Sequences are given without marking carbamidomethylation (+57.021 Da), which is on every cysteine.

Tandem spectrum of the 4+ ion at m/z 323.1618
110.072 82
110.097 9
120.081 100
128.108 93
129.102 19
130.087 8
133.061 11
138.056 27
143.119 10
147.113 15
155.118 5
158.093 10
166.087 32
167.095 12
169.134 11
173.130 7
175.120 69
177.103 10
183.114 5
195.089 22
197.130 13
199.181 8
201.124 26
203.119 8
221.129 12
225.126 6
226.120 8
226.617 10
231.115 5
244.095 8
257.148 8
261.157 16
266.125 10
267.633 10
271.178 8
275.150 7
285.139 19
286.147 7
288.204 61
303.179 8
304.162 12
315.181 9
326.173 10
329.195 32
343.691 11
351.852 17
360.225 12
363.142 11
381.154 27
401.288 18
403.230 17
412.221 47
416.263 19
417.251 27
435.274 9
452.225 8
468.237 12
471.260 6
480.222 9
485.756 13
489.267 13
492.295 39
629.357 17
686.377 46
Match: AM(ox)TFHGHGFLR
Match confidence: 0.99
Alternatives: none
Theoretical neutral mass: 1288.6135 Da | Intensity explained: 45% | Protein's organism: Homo sapiens | Precursor neutral mass: 1288.618 Da
Ion assignments:
110.072 82 immonium H
110.097 9 n/a
120.081 100 immonium F
128.108 93 n/a
129.102 19 n/a
130.087 8 n/a
133.061 11 n/a
138.056 27 n/a
143.119 10 n/a
147.113 15 n/a
155.118 5 n/a
158.093 10 y1-17
166.087 32 n/a
167.095 12 internal HG-28
169.134 11 n/a
173.130 7 n/a
175.120 69 y1
177.103 10 n/a
183.114 5 n/a
195.089 22 internal HG
197.130 13 n/a
199.181 8 n/a
201.124 26 n/a
203.119 8 n/a
221.129 12 n/a
225.126 6 n/a
226.120 8 n/a
226.617 10 n/a
231.115 5 n/a
244.095 8 n/a
257.148 8 n/a
261.157 16 n/a
266.125 10 n/a
267.633 10 n/a
271.178 8 y2-17
275.150 7 y7^3+
285.139 19 n/a
286.147 7 n/a
288.204 61 y2
303.179 8 n/a
304.162 12 n/a
315.181 9 y5^2+
326.173 10 n/a
329.195 32 n/a
343.691 11 y6^2+
351.852 17 n/a
360.225 12 n/a
363.142 11 n/a
381.154 27 n/a
401.288 18 n/a
403.230 17 n/a
412.221 47 y7^2+
416.263 19 n/a
417.251 27 n/a
435.274 9 y3
452.225 8 n/a
468.237 12 n/a
471.260 6 n/a
480.222 9 n/a
485.756 13 y8^2+
489.267 13 n/a
492.295 39 y4
629.357 17 y5
686.377 46 y6

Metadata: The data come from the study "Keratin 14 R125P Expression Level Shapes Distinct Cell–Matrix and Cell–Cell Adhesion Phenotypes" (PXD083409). organism=Homo sapiens. Sample conditions: material: integrin adhesion complexes from keratinocytes; time: 72 h culture; extract: DTBP-crosslinked integrin adhesion complex isolation, in-gel trypsin digestion. The proteins were cleaved with trypsin. The mass spectrometer was Q Exactive HF.